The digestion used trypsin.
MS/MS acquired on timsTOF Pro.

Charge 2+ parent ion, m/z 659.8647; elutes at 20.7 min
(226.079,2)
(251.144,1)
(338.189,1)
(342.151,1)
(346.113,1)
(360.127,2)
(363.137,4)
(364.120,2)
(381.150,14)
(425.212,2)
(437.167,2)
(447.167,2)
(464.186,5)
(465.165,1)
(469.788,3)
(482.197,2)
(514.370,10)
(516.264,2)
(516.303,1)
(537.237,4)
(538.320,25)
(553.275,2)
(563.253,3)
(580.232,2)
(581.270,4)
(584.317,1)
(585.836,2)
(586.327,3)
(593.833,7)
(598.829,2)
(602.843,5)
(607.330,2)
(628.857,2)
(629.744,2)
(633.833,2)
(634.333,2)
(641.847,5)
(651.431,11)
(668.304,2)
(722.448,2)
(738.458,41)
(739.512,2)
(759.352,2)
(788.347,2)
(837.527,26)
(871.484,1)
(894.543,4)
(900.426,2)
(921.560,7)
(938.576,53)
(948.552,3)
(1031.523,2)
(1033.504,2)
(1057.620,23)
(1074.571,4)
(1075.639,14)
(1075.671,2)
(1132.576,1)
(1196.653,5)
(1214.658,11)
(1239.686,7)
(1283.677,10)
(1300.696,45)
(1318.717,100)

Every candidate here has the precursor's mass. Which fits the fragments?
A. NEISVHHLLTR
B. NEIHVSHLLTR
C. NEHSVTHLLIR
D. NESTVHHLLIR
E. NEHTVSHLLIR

E = NEHTVSHLLIR. Matched fragment ions of the b and y series: 3 for A, 3 for B, 11 for C, 8 for D and 15 for E.

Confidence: almost certain
Fragment matches: y4 at 514.37, y5 at 651.43, y6 at 738.46, y7 at 837.53, y8 at 938.58, y8++ at 469.79, y9 at 1075.64, y9++ at 538.32, y10++ at 602.84, b3 at 381.15, b4 at 482.20, b5 at 581.27, b6 at 668.30, b9 at 1031.52, b9++ at 516.26, y9-H2O at 1057.62, y10-H2O++ at 593.83, b2-H2O at 226.08, b3-H2O at 363.14, b3-NH3 at 364.12, b4-H2O at 464.19, b4-NH3 at 465.17, b5-H2O at 563.25, b8-H2O at 900.43, a5 at 553.28, p at 1318.72, internal HTVS at 425.21